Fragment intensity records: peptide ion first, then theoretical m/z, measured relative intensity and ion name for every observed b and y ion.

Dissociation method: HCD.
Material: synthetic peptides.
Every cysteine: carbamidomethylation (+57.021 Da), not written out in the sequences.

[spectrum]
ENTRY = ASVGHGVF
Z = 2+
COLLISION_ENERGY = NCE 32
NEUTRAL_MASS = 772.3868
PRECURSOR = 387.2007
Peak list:
159.076  0.370 (b2)
166.086  1.000 (y1)
459.235  0.320 (y4)
509.247  0.300 (b6)
516.257  0.380 (y5)
608.315  0.100 (b7)
615.325  0.250 (y6)
702.357  0.170 (y7)

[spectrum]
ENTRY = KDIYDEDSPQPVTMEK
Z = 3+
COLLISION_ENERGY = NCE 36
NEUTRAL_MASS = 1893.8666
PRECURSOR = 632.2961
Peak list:
147.113  0.100 (y1)
244.129  0.090 (b2)
276.155  0.110 (y2)
352.686  0.100 (y6²⁺)
357.213  0.110 (b3)
407.196  0.150 (y3)
465.242  0.040 (y8²⁺)
508.244  0.320 (y4)
520.277  0.100 (b4)
607.312  0.100 (y5)
635.304  0.140 (b5)
704.365  1.000 (y6)
764.346  0.100 (b6)
832.423  0.020 (y7)
879.373  0.200 (b7)
929.476  0.080 (y8)
966.405  0.260 (b8)
1191.516  0.020 (b10)

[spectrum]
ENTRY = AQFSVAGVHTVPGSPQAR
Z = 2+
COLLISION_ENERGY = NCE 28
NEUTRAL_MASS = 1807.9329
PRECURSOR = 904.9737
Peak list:
175.119  0.050 (y1)
200.103  0.100 (b2)
347.171  0.040 (b3)
434.203  0.050 (b4)
471.267  0.080 (y4)
525.278  0.030 (y10²⁺)
533.272  0.040 (b5)
603.323  0.060 (y12²⁺)
604.309  0.010 (b6)
615.321  0.030 (y6)
638.841  0.120 (y13²⁺)
661.330  0.050 (b7)
688.376  0.050 (y14²⁺)
712.374  1.000 (y7)
731.892  0.100 (y15²⁺)
760.399  0.060 (b8)
805.426  0.150 (y16²⁺)
811.442  0.170 (y8)
869.455  0.050 (y17²⁺)
897.458  0.150 (b9)
912.490  0.280 (y9)
998.505  0.170 (b10)
1049.549  0.500 (y10)
1097.574  0.380 (b11)
1148.617  0.070 (y11)
1205.639  0.220 (y12)
1276.676  0.210 (y13)
1338.680  0.030 (b14)
1375.744  0.030 (y14)
1462.776  0.010 (y15)
1609.844  0.010 (y16)

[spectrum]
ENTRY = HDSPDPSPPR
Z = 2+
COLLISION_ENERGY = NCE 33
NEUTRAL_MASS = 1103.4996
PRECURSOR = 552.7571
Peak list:
175.119  0.010 (y1)
253.093  0.620 (b2)
340.125  0.210 (b3)
369.224  0.060 (y3)
383.198  0.010 (y7²⁺)
552.205  0.440 (b5)
553.309  1.000 (y5)
668.336  0.020 (y6)
736.290  0.020 (b7)
765.389  0.180 (y7)
852.421  0.310 (y8)
967.448  0.200 (y9)

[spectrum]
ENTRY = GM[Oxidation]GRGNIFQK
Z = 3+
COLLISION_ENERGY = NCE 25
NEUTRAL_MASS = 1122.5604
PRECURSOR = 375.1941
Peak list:
147.113  0.110 (y1)
205.064  0.040 (b2)
211.624  0.020 (y3²⁺)
268.166  0.020 (y4²⁺)
275.171  0.060 (y2)
295.129  0.020 (b6²⁺)
422.240  0.280 (y3)
431.748  0.010 (y7²⁺)
460.259  1.000 (y8²⁺)
533.777  0.030 (y9²⁺)
535.324  0.050 (y4)
589.251  0.080 (b6)
702.335  0.040 (b7)
706.388  0.010 (y6)
849.404  0.010 (b8)

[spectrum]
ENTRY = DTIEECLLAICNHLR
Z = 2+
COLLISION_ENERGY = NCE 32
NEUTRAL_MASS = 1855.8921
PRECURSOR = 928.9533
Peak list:
175.119  0.100 (y1)
217.082  0.120 (b2)
288.203  0.100 (y2)
330.166  0.100 (b3)
425.262  0.070 (y3)
459.209  0.180 (b4)
539.305  0.090 (y4)
588.251  0.110 (b5)
635.331  0.020 (y10²⁺)
699.336  0.480 (y5)
699.853  0.040 (y11²⁺)
748.282  0.120 (b6)
764.374  0.070 (y12²⁺)
812.420  0.530 (y6)
820.916  0.070 (y13²⁺)
861.366  0.090 (b7)
883.457  1.000 (y7)
974.450  0.030 (b8)
996.541  0.870 (y8)
1109.625  0.350 (y9)
1269.656  0.470 (y10)
1398.698  0.350 (y11)
1527.741  0.250 (y12)

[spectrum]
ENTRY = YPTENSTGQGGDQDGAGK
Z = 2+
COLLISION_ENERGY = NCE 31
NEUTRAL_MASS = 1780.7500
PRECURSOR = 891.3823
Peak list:
147.113  0.170 (y1)
204.134  0.810 (y2)
261.123  0.330 (b2)
275.171  0.300 (y3)
332.193  1.000 (y4)
362.171  0.230 (b3)
447.220  0.410 (y5)
491.214  0.250 (b4)
575.278  0.530 (y6)
605.257  0.240 (b5)
690.305  0.190 (y7)
692.289  0.110 (b6)
747.327  0.250 (y8)
804.348  0.920 (y9)
809.851  0.640 (y17²⁺)
932.407  0.120 (y10)
978.416  0.190 (b9)
989.428  0.880 (y11)
1090.476  0.560 (y12)
1177.508  0.500 (y13)
1207.486  0.180 (b12)
1291.551  0.500 (y14)
1420.594  0.250 (y15)
1521.641  0.240 (y16)
1578.630  0.100 (b16)

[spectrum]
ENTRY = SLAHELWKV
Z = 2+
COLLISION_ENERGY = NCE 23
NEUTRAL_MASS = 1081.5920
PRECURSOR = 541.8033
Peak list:
118.086  0.040 (y1)
201.123  0.220 (b2)
246.181  0.320 (y2)
272.160  0.410 (b3)
406.227  0.240 (y6²⁺)
409.219  0.100 (b4)
419.216  0.020 (b7²⁺)
432.261  0.080 (y3)
441.745  0.430 (y7²⁺)
483.264  0.450 (b8²⁺)
498.287  0.070 (y8²⁺)
538.262  0.150 (b5)
545.345  0.060 (y4)
651.346  0.380 (b6)
674.387  0.120 (y5)
811.446  0.190 (y6)
837.425  1.000 (b7)
882.483  0.340 (y7)
965.520  0.070 (b8)

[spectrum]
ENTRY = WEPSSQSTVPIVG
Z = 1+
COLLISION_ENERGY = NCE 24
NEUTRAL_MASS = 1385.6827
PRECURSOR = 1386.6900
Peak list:
385.245  0.040 (y4)
484.313  0.020 (y5)
715.305  0.040 (b6)
802.337  0.030 (b7)
903.384  0.070 (b8)
1002.453  1.000 (b9)
1071.568  0.160 (y11)
1212.589  0.080 (b11)
1311.658  0.150 (b12)

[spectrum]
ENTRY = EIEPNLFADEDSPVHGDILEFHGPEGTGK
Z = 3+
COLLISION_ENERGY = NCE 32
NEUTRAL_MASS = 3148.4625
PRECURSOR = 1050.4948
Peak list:
243.134  0.587 (b2)
362.203  0.326 (y4)
372.177  0.196 (b3)
588.299  0.261 (y6)
645.320  1.000 (y7)
782.379  0.217 (y8)
797.386  0.326 (y15²⁺)
895.447  0.217 (y17²⁺)
929.448  0.457 (y9)
938.963  0.283 (y18²⁺)
1060.998  0.152 (y20²⁺)
1118.511  0.370 (y21²⁺)
1154.030  0.609 (y22²⁺)
1171.574  0.152 (y11)
1227.564  0.283 (y23²⁺)
1284.106  0.152 (y24²⁺)
1456.707  0.391 (y14)
1876.919  0.152 (y18)